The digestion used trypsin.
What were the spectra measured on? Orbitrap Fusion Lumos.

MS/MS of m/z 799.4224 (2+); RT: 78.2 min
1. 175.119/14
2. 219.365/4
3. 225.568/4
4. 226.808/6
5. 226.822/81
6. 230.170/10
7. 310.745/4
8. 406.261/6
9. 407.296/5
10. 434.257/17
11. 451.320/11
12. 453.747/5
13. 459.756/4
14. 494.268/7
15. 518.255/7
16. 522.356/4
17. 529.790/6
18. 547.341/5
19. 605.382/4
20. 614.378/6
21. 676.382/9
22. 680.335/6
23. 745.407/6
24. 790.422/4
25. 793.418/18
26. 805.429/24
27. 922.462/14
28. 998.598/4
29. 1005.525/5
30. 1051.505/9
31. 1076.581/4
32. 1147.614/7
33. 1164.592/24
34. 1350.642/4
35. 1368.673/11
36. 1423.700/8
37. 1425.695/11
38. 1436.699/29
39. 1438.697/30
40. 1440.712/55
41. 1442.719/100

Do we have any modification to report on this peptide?
Yes. What should be reported: a TMTpro tag on the N-terminus and deamidation on Q1.

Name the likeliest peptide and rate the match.
[TMTpro]-Q[Deamidated]IEEISAAFER
Confidence in the match: confident
Runners-up: -

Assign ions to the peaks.
y(1) +R (175.119), y(6) (680.335), y(7) +I (793.418), y(8) +E (922.462), y(9) +E (1051.505), y(10) +I (1164.592), b(1) +[TMTpro]-Q[Deamidated] (434.257), b(2) +I (547.341), b(3) +E (676.382), b(4) +E (805.429), b(7) +ISA (1076.581), b(8) +A (1147.614), a(1) (406.261), parent-H2O²⁺ (790.422)

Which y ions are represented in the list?
y1, y6, y7, y8, y9 and y10.

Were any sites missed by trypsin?
No site was missed.

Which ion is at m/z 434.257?
What appears at m/z 434.257 is b(1), namely the first residue (Q), charge 1+.